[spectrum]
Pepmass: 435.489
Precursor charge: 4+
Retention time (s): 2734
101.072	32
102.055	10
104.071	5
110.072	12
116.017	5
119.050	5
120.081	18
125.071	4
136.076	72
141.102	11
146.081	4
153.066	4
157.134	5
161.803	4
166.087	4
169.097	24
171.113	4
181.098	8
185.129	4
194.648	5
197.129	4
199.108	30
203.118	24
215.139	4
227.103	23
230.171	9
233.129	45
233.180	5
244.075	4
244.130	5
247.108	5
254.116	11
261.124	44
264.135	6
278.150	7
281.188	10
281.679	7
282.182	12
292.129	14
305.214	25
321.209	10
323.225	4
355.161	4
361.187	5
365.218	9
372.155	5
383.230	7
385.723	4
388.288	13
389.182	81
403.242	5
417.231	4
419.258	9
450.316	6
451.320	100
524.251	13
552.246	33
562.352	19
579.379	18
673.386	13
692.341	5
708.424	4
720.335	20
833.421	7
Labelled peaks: y1 = 451.320, y2 = 579.379, y3 = 708.424, y4++ = 403.242, b2 = 261.124, b3 = 389.182, b4 = 552.246, b6 = 720.335, b7 = 833.421, y2-NH3 = 562.352, y2-NH3++ = 281.679, b3-NH3 = 372.155, a2 = 233.129, a3 = 361.187, a4 = 524.251, a6 = 692.341, int(PA-CO) = 141.102, int(AL-CO) = 157.134, int(PA) = 169.097, int(TP-CO) = 171.113, int(TP-H2O) = 181.098, int(AL) = 185.129, int(LT-H2O) = 197.129, int(TP) = 199.108, int(LT) = 215.139, int(PE) = 227.103, int(YQ-CO) = 264.135, int(PAL) = 282.182, int(YQ) = 292.129, int(PEQ) = 355.161, int(PALT) = 383.230, immonium Q = 101.072, immonium E = 102.055, immonium Y = 136.076, cleaved tag = 305.214
Possible peptides: {"PYQYPALTPEQK[TMTpro]": "confident"}
PTMs: a TMTpro tag on K12
Molecular formula: C75[13C]7H124N16[15N]2O23
Theoretical neutral mass: 1737.9262 Da
Explained intensity: 76%
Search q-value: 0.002
Organism: Homo sapiens
Measured neutral mass: 1737.927 Da

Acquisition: Organism: Homo sapiens. Recorded for this sample: strain: PC3; fraction: 7. Protease used: trypsin. Run on Q Exactive, fragmented with HCD.